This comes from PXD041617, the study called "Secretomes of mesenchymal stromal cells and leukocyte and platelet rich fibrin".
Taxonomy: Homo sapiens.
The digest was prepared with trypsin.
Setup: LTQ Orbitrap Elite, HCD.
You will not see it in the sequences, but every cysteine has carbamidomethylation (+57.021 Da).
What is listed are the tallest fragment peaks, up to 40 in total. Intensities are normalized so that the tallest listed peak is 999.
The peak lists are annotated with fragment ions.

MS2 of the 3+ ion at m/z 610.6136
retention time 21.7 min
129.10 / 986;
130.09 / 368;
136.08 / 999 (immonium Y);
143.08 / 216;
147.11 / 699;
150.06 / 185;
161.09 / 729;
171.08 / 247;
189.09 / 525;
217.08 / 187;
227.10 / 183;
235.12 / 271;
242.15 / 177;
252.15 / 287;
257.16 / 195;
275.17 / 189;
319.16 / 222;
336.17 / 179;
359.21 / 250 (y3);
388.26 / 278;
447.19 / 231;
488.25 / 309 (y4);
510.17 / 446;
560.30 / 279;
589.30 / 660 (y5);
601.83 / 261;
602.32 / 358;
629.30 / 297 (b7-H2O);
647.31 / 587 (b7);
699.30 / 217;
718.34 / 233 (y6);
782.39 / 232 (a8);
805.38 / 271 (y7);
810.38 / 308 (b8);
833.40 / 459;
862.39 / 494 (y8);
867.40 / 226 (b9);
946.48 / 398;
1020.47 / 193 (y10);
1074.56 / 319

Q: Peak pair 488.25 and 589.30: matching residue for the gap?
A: Spacing 101.05 -> threonine (T), residue mass 101.05.

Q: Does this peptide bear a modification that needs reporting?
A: No modifications to list.

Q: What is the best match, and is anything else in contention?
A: TRGGSTSYGTGSETESPR, almost certain

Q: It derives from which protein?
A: Fibrinogen alpha chain (FGA, P02671), residues 270 to 287.

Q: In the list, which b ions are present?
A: b7, b8 and b9.